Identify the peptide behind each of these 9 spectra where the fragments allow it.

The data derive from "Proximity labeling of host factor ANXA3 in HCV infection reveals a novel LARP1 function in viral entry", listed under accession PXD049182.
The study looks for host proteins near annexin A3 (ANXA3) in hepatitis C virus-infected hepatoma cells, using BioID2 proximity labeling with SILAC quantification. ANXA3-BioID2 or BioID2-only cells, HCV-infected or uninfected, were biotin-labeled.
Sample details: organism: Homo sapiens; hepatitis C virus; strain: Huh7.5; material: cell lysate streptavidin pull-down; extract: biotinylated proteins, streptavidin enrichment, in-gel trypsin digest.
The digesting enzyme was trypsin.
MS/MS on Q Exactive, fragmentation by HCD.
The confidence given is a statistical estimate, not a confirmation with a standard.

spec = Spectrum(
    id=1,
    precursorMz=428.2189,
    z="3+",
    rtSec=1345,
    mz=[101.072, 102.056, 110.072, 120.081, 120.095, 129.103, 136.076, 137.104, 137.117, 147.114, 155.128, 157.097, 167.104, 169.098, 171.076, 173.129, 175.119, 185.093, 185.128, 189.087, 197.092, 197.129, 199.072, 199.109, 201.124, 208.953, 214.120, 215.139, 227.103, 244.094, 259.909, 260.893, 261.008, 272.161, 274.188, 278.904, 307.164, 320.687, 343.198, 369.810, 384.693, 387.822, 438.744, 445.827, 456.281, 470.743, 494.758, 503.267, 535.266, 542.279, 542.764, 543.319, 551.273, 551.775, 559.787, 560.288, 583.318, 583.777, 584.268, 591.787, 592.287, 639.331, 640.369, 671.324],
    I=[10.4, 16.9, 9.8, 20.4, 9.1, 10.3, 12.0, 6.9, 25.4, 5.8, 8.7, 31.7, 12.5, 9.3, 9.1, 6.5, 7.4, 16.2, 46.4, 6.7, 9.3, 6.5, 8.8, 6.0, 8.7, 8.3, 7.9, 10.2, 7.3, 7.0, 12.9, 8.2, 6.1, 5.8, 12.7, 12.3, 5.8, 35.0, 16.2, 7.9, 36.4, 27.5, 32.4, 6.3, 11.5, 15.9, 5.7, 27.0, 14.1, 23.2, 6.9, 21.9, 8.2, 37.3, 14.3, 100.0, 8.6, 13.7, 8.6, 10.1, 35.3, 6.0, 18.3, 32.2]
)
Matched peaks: 560.288 (y9-CH4SO²⁺); 185.128 (y1); 592.287 (y9²⁺); 438.744 (y7-CH4SO²⁺); 503.267 (y8-CH4SO²⁺); 102.056 (imm. E); 470.743 (y7²⁺); 535.266 (y8²⁺); 583.777 (y9-NH3²⁺); 197.092 (b2-NH3); 214.120 (b2); 639.331 (y5-CH4SO)
Sequence: VNEAR(+10.01)EELM(+15.99)R(+10.01)
Estimated confidence: 45%
Measured neutral mass: 1281.635 Da

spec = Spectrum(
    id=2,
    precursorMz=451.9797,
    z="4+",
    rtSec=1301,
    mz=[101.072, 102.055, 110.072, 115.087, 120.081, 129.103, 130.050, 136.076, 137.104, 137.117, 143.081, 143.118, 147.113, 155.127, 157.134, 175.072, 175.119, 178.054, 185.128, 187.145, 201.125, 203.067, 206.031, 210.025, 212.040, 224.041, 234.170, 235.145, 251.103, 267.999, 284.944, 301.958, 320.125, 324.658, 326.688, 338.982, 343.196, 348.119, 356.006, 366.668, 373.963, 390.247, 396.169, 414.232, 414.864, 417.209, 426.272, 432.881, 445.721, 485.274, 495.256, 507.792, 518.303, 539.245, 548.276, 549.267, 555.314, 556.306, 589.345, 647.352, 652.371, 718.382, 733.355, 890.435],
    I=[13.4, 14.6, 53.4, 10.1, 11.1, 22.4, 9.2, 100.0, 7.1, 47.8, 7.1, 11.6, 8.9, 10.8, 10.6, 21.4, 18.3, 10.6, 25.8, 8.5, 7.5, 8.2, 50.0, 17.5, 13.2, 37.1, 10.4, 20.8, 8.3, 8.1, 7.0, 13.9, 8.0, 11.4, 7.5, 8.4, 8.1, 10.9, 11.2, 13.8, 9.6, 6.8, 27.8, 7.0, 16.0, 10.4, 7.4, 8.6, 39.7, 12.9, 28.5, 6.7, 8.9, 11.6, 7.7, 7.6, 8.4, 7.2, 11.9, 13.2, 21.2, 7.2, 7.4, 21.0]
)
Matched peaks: 110.072 (imm. H); 396.169 (b7²⁺); 185.128 (y1); 652.371 (y5); 102.055 (imm. E); 101.072 (imm. Q); 539.245 (b5); 555.314 (y4); 326.688 (y5²⁺); 426.272 (y3); 556.306 (y9-H2O²⁺); 507.792 (y8²⁺)
Sequence: R(+10.01)GEEGHDPK(+8.01)EPEQLR(+10.01)
Estimated confidence: 75%
Measured neutral mass: 1803.890 Da

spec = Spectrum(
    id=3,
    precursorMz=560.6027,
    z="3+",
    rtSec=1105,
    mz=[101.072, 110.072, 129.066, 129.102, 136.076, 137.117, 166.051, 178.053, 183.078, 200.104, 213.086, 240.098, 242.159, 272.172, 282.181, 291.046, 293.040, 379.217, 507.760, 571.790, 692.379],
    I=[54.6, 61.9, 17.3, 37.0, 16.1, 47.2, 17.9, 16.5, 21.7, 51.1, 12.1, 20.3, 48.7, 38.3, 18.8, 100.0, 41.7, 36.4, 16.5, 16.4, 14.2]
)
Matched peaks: 110.072 (imm. H); 101.072 (imm. Q); 200.104 (b2); 242.159 (y2); 137.117 (y1-H2O); 379.217 (y3); 183.078 (b2-NH3); 692.379 (y6)
Sequence: AQEQQQQM(+15.99)AELHSK(+8.01)
Estimated confidence: 85%
Matched intensity: 48%
Backbone bonds with an ion: 4 of 13
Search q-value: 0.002
Measured neutral mass: 1678.786 Da

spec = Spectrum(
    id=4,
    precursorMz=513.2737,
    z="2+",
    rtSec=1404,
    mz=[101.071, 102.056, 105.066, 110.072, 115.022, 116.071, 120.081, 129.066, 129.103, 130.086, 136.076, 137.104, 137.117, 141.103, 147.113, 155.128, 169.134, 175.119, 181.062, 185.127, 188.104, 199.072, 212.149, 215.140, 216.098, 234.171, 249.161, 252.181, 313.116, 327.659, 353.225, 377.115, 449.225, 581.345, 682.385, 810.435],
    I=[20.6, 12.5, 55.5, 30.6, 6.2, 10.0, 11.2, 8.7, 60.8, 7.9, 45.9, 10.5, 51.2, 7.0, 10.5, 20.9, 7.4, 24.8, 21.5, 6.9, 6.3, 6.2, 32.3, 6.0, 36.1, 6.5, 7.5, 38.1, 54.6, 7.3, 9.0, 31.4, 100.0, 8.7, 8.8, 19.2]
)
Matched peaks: 137.117 (y1-H2O); 252.181 (y2); 216.098 (b2); 155.128 (y1); 101.071 (imm. Q); 810.435 (y7); 353.225 (y3); 682.385 (y6); 581.345 (y5); 234.171 (y2-H2O); 188.104 (a2); 199.072 (b2-NH3)
Sequence: SQQTLDTPK(+8.01)
Estimated confidence: 99%
Matched intensity: 29%
Backbone bonds with an ion: 6 of 8
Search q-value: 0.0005
Measured neutral mass: 1024.533 Da

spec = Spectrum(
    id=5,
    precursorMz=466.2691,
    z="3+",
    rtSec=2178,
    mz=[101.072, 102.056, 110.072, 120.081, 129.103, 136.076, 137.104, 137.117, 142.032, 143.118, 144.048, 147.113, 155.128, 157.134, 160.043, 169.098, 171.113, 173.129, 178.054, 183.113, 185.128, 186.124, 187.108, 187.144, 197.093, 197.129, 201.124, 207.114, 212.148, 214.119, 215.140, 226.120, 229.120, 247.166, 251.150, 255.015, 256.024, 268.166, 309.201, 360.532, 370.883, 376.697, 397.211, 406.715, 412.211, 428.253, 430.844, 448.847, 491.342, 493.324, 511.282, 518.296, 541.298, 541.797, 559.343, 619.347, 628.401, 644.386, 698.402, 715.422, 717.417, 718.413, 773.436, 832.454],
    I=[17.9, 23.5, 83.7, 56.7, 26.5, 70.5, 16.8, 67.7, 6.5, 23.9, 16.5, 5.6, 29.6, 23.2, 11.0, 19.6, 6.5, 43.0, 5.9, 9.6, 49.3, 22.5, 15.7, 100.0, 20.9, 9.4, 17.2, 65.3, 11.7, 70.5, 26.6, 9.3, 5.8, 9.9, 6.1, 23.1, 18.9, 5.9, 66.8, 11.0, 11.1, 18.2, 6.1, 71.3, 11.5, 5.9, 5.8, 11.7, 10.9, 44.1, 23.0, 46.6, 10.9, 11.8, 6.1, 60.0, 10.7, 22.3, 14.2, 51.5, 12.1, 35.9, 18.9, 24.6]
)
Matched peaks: 110.072 (imm. H); 137.117 (y1-H2O); 309.201 (y3); 155.128 (y1); 511.282 (b4); 773.436 (y7); 101.072 (imm. Q); 212.148 (y2); 412.211 (b3); 247.166 (b2-H2O); 559.343 (y5)
Sequence: K(+8.01)QM(+15.99)VIDVLHPGK(+8.01)
Estimated confidence: 45%
Measured neutral mass: 1395.785 Da

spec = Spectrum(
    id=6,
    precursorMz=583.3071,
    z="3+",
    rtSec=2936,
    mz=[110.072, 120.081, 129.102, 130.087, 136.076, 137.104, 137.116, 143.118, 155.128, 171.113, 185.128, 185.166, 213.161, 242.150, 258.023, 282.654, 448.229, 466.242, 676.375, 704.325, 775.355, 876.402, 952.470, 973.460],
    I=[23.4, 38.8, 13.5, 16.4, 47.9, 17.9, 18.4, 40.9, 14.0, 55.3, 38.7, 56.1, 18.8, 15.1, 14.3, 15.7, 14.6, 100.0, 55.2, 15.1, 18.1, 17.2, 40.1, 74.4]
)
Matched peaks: 466.242 (b5); 973.460 (y8); 185.166 (int IV-CO); 676.375 (b7); 120.081 (imm. F); 185.128 (y1); 110.072 (imm. H); 213.161 (int IV); 775.355 (y6); 876.402 (y7); 704.325 (y5); 448.229 (b5-H2O)
Sequence: HGGTIPIVPTAEFQDR(+10.01)
Estimated confidence: 90%
Matched intensity: 60%
Backbone bonds with an ion: 7 of 15
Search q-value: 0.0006
Measured neutral mass: 1746.899 Da

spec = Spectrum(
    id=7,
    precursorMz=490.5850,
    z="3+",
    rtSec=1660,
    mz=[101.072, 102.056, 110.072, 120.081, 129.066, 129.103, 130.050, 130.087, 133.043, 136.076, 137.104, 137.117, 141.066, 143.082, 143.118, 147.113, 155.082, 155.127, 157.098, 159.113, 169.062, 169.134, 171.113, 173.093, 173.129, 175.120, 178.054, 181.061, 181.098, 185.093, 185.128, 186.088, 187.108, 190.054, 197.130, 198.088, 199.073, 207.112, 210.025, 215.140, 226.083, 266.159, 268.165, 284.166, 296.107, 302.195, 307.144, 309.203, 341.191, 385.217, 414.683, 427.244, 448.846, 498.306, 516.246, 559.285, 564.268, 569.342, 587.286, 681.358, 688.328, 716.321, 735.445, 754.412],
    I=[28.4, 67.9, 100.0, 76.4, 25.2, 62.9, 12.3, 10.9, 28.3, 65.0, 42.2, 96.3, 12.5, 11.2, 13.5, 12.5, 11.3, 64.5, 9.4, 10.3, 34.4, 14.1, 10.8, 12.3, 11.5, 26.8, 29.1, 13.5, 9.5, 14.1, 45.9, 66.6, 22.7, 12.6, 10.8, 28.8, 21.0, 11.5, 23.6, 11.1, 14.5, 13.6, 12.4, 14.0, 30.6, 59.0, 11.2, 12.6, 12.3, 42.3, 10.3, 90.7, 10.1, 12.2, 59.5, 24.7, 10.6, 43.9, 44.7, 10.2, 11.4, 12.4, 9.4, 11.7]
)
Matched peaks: 137.117 (y1-H2O); 102.056 (imm. E); 136.076 (imm. Y); 155.127 (y1); 516.246 (b4); 587.286 (b5); 569.342 (y5); 385.217 (y3); 101.072 (imm. Q); 559.285 (a5); 284.166 (y2); 266.159 (y2-H2O); 716.321 (b6); 498.306 (y4); 754.412 (y7); 207.112 (b2-NH3); 688.328 (a6)
Sequence: GR(+10.01)YEAEGQALTEK(+8.01)
Estimated confidence: 99%
Matched intensity: 35%
Backbone bonds with an ion: 8 of 12
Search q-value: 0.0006
Measured neutral mass: 1468.733 Da

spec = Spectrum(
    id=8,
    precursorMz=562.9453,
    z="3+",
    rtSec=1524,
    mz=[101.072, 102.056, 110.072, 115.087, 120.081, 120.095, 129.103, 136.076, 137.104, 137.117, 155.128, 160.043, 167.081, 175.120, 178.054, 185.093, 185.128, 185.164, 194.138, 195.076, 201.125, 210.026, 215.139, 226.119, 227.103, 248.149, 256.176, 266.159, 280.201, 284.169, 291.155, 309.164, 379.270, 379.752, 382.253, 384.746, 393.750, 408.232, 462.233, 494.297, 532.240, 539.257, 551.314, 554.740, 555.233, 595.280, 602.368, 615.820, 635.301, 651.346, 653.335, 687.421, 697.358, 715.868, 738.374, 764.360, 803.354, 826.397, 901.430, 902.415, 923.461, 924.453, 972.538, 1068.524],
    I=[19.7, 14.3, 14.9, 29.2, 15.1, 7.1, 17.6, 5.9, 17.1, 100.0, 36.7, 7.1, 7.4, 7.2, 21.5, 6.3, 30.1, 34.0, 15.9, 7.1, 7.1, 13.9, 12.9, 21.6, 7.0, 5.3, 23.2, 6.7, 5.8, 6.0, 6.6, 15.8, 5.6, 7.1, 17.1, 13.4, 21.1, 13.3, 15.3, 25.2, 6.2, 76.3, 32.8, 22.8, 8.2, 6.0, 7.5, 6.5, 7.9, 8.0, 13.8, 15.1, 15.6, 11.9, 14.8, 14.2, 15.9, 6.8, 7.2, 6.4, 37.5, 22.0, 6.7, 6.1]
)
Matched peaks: 137.117 (y1-H2O); 539.257 (b5); 923.461 (y9); 155.128 (y1); 101.072 (imm. Q); 382.253 (y4); 697.358 (y7); 462.233 (y9²⁺); 102.056 (imm. E); 764.360 (b7); 826.397 (y8); 266.159 (b2); 248.149 (b2-H2O)
Sequence: K(+8.01)EASDPQPEEADGGLK(+8.01)
Estimated confidence: 90%
Matched intensity: 35%
Backbone bonds with an ion: 7 of 15
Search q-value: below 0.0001
Measured neutral mass: 1685.814 Da

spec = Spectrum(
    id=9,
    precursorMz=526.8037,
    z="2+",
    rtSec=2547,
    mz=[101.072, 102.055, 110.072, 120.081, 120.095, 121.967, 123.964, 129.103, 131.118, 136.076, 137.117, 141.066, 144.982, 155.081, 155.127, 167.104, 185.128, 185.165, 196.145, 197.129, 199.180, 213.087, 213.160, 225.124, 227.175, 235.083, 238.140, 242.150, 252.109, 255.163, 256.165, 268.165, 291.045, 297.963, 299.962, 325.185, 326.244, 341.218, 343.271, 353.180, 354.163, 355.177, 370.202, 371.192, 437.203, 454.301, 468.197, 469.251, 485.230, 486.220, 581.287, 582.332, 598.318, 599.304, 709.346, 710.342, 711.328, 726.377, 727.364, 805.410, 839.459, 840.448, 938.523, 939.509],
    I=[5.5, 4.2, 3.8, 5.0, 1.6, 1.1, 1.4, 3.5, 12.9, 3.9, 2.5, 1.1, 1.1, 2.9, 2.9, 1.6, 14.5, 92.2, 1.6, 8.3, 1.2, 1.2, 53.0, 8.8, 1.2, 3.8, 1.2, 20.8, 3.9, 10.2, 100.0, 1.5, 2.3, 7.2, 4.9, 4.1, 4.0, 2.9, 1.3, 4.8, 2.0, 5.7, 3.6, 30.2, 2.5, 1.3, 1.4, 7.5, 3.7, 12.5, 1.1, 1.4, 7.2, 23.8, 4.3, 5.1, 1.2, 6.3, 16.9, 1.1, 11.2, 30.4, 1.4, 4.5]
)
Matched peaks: 256.165 (y2); 185.165 (a2); 213.160 (b2); 840.448 (y7); 727.364 (y6); 185.128 (y1); 598.318 (y5); 355.177 (y6-H2O²⁺); 710.342 (y6-NH3); 353.180 (y3-NH3); 709.346 (y6-H2O); 102.055 (imm. E); 326.244 (b3); 485.230 (y4); 370.202 (y3); 199.180 (int IL-CO); 227.175 (int IL); 581.287 (y5-NH3)
Sequence: VILEIDNAR(+10.01)
Estimated confidence: 99%
Matched intensity: 59%
Backbone bonds with an ion: 7 of 8
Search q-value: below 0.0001
Measured neutral mass: 1051.593 Da